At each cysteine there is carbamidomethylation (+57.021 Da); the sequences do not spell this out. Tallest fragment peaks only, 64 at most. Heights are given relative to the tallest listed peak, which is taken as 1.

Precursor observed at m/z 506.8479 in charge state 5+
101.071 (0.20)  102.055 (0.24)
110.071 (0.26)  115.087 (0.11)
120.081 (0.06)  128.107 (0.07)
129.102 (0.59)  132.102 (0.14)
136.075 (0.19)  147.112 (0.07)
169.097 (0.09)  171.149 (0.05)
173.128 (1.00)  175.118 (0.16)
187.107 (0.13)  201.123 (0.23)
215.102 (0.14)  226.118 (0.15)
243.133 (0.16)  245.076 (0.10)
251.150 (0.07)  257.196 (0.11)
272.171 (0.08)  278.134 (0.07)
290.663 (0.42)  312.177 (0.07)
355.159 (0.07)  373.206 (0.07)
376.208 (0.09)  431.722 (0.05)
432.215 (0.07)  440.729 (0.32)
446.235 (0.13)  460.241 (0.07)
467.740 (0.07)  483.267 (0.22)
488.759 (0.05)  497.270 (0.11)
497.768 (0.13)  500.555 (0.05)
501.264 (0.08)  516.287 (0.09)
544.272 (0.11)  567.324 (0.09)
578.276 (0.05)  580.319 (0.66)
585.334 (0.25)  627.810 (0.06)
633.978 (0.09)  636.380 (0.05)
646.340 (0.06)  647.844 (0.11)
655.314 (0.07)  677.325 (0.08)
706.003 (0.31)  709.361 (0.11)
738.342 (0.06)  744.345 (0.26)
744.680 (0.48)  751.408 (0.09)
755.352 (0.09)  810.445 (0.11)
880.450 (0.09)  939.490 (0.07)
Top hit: TVVDSEGRTETTVTRHEADSSPR
Confidence: probable, 90%
Other candidates: none close
Modifications: none | Monoisotopic mass: 2529.2055 Da | Mass error: -1.0 ppm | Bond coverage: 9 of 22 | Observed mass: 2529.203 Da
What each peak is:
- imm(E), 102.055
- imm(H), 110.071
- a2, 173.128
- y1, 175.118
- b2, 201.123
- y2, 272.171
- y4, 446.235
- y10^2+, 578.276
- y11^2+, 627.810
- y17^3+, 633.978
- y19^3+, 706.003
- y20^3+, 744.345
- y20^3+ M+1, 744.680

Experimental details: The analysed material came from Homo sapiens. Cleaved with trypsin. Fragmentation technique: HCD.